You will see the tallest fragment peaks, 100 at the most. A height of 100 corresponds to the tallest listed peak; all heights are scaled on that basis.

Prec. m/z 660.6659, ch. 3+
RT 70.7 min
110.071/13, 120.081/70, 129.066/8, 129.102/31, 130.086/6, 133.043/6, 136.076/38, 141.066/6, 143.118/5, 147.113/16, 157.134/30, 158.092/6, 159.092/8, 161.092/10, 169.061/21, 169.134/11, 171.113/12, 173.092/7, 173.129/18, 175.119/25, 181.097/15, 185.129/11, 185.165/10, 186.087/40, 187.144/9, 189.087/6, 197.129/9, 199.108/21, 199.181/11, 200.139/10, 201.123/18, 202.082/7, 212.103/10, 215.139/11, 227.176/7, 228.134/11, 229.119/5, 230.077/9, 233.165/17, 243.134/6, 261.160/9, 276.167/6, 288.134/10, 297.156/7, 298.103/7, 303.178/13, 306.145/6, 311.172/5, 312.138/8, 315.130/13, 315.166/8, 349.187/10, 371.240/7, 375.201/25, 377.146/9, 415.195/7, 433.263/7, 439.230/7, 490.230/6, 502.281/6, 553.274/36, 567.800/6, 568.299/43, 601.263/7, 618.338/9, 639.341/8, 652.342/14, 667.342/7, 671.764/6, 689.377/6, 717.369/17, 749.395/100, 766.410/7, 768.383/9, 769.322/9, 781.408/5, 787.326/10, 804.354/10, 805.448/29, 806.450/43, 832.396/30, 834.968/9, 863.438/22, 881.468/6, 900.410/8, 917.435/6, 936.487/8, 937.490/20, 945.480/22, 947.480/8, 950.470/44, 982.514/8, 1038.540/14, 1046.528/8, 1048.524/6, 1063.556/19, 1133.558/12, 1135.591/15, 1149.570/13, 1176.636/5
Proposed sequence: GQELDNFLLSNPVNYTR (near certain, 99%)
Mods: none
Chemical formula: C87H134N24O29
Precursor mass error: +0.5 ppm
Backbone bonds with an ion: 12 of 16
Protein match: Metalloprotease (SMUL_2227, A0AA86E027)
Taxon: Sulfurospirillum multivorans
Neutral mass: 1978.976 Da
Order not shown by the fragments: G1-Q2, L4-F7
Interpreted peaks:
749.395 y6
120.081 Imm-F
950.470 y8
186.087 b2
136.076 Imm-Y
553.274 y4
175.119 y1
375.201 y6^2
863.438 y7
169.061 b2-17
1063.556 y9
652.342 y5
315.130 b3
804.354 b7
787.326 b7-17
377.146 DNF internal
768.383 y13-17^2
315.166 LSN internal
900.410 b8-17
1046.528 y9-17
298.103 b3-17
439.230 y3
297.156 LSN-18 internal
490.230 LDNF internal
276.167 y2
158.092 a2
917.435 b8
311.172 NPV internal
1176.636 y10
Further peaks fit a co-eluting peptide: ATGFIDWLDQR [z=2] - b2 173.092, y2 303.178, y5 717.369, y6 832.396, y7 945.480, y9 1149.570

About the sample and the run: The study's record names Sulfurospirillum multivorans and Sulfurospirillum cavolei NBRC 109482. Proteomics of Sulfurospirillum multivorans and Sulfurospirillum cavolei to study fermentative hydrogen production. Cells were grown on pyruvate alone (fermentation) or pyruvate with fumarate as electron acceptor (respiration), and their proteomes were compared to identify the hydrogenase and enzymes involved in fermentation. Experimental condition: material: cells; extract: crude extract, short SDS gel cleanup. The digest was prepared with trypsin. Note that the data were acquired on Orbitrap Fusion with HCD fragmentation.